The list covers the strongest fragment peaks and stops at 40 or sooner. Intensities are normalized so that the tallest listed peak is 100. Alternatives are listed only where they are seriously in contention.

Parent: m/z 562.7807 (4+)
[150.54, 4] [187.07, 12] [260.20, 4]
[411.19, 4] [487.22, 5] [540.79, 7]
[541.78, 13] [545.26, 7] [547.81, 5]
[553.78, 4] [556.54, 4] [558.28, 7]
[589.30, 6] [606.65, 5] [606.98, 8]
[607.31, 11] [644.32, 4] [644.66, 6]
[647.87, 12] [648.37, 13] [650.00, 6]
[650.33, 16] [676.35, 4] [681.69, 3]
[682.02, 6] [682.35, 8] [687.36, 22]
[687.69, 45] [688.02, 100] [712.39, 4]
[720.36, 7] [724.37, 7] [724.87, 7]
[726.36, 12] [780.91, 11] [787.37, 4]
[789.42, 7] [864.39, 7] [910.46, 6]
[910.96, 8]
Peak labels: y9++ = 547.81 | y11++ +SL = 647.87 | y12++ +E(+23.96) = 724.37 | y13++ +I = 780.91 | y15++ +MQ = 910.46 | y15+++ = 607.31 | y16+++ +E = 650.33 | y17+++ +L = 688.02 | y18+++ +D = 726.36 | b2 +AD = 187.07 | b4-H2O = 411.19 | prec-H2O++++ = 558.28 | y11++ 13C = 648.37 | y12++ 13C = 724.87 | y15++ 13C = 910.96
Top candidate: ADLEMQIESLTEELAYLKK and an aluminium ion in place of three protons (+23.958 Da), position not fixed by the fragments
Reliability: weak, 40%
Measured neutral mass: 2247.094 Da

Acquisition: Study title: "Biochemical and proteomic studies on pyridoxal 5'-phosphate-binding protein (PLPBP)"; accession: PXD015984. Organism: Homo sapiens. Recorded for this sample: treatment: DSSO cross-linking. The peptides result from digestion with trypsin. MS/MS on Orbitrap Fusion ETD, fragmentation by CID.